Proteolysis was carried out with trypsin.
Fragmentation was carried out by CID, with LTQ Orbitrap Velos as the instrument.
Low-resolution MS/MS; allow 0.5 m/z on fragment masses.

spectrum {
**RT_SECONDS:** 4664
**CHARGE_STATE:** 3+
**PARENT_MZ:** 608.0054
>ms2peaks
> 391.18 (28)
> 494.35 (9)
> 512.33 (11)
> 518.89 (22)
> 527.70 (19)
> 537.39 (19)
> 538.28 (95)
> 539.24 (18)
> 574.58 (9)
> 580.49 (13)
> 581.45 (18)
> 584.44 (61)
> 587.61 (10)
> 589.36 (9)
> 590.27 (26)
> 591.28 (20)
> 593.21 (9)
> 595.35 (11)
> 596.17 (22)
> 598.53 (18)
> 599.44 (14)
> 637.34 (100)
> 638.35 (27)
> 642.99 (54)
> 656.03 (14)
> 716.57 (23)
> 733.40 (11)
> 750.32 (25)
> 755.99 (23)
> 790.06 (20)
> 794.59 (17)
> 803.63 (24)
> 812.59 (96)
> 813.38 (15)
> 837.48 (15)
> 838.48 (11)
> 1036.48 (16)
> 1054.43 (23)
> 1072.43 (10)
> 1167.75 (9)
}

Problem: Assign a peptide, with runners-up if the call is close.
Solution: VVISLSGDLTSLVFM(ox)PK (confidence 99%)

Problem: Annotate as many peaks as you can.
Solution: 637.34: y5; 812.59: y15^2+; 538.28: y4; 642.99: b13^2+; 391.18: y3; 750.32: y6; 755.99: y14^2+; 716.57: b14^2+; 790.06: b15^2+; 539.24: y4 iso1; 581.45: b6-H2O; 837.48: y7; 656.03: y12^2+; 733.40: y6-NH3; 512.33: b5; 1072.43: b11; 593.21: b12^2+; 494.35: b5-H2O

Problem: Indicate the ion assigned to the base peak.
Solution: That's y5 at m/z 637.34, in other words the last 5 residues (VFMPK), charge 1+.

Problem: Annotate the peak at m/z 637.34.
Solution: At m/z 637.34: y5, corresponding to the last 5 residues (VFMPK), charge 1+.

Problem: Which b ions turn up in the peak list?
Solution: b5, b11, b12, b13, b14 and b15.

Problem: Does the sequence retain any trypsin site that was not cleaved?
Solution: No missed cleavages.